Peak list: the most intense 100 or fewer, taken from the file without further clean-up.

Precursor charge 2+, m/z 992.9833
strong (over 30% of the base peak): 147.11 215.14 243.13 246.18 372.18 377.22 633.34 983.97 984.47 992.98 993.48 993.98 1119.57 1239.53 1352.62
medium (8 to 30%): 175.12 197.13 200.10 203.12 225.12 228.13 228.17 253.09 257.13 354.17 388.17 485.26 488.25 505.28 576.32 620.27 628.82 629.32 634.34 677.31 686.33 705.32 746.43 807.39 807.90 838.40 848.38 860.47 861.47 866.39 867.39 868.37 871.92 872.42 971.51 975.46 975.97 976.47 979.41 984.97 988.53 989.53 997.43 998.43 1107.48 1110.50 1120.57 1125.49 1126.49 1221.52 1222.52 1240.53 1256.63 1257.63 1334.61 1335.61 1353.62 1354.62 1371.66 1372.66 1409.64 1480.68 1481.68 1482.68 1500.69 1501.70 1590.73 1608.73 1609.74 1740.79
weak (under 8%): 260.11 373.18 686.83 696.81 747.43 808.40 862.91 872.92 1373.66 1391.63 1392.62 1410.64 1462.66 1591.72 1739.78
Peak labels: 147.11 y1 +K, 246.18 y2 +V, 377.22 y3 +M, 505.28 y4 +Q, 576.32 y5 +A, 633.34 y6 +G, 746.43 y7 +I, 860.47 y8 +N, 988.53 y9 +Q, 1119.57 y10 +M, 1256.63 y11 +H, 628.82 y11++, 1371.66 y12 +D, 686.33 y12++, 1500.69 y13 +E, 807.39 y14++ +L, 871.92 y15++ +E, 243.13 b2 +EI, 372.18 b3 +E, 485.26 b4 +L, 866.39 b7 +EDH, 997.43 b8 +M, 1125.49 b9 +Q, 1239.53 b10 +N, 620.27 b10++, 1352.62 b11 +I, 1409.64 b12 +G, 705.32 b12++, 1480.68 b13 +A, 1608.73 b14 +Q, 1739.78 b15 +M, 228.17 y2-H2O, 488.25 y4-NH3, 971.51 y9-NH3, 862.91 y15-H2O++, 225.12 b2-H2O, 354.17 b3-H2O, 848.38 b7-H2O, 979.41 b8-H2O, 1107.48 b9-H2O, 1221.52 b10-H2O, 1334.61 b11-H2O, 1391.63 b12-H2O, 1392.62 b12-NH3, 696.81 b12-NH3++, 1462.66 b13-H2O, 1590.73 b14-H2O, 215.14 a2, 838.40 a7, 983.97 parent-H2O++, 984.47 parent-NH3++, 992.98 parent++, 200.10 int AQ, 228.13 int NI, 253.09 int DH, 257.13 int GAQ, 260.11 int MQ, 388.17 int GAQM, 373.18 b3 isotope, 629.32 y11++ isotope, 634.34 y6 isotope, 686.83 y12++ isotope, 747.43 y7 isotope, 807.90 y14++ isotope, 808.40 y14++ 2nd isotope, 861.47 y8 isotope, 867.39 b7 isotope, 872.42 y15++ isotope, 872.92 y15++ 2nd isotope, 984.97 parent-NH3++ isotope, 989.53 y9 isotope, 993.48 parent++ isotope, 993.98 parent++ 2nd isotope, 998.43 b8 isotope, 1120.57 y10 isotope, 1126.49 b9 isotope, 1222.52 b10-H2O isotope, 1240.53 b10 isotope, 1257.63 y11 isotope, 1335.61 b11-H2O isotope, 1353.62 b11 isotope, 1354.62 b11 2nd isotope, 1372.66 y12 isotope, 1373.66 y12 2nd isotope, 1410.64 b12 isotope, 1481.68 b13 isotope, 1482.68 b13 2nd isotope, 1501.70 y13 isotope, 1609.74 b14 isotope, 1740.79 b15 isotope
Match: EIELEDHMQNIGAQMVK [99%]
Monoisotopic mass: 1983.9394 Da
Mass error: +6.4 ppm
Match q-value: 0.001
Measured neutral mass: 1983.952 Da
Residues the ladder does not order: E1-I2

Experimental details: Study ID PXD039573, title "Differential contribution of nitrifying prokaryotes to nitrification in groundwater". The peptides result from digestion with trypsin. Measured on Q Exactive HF (HCD).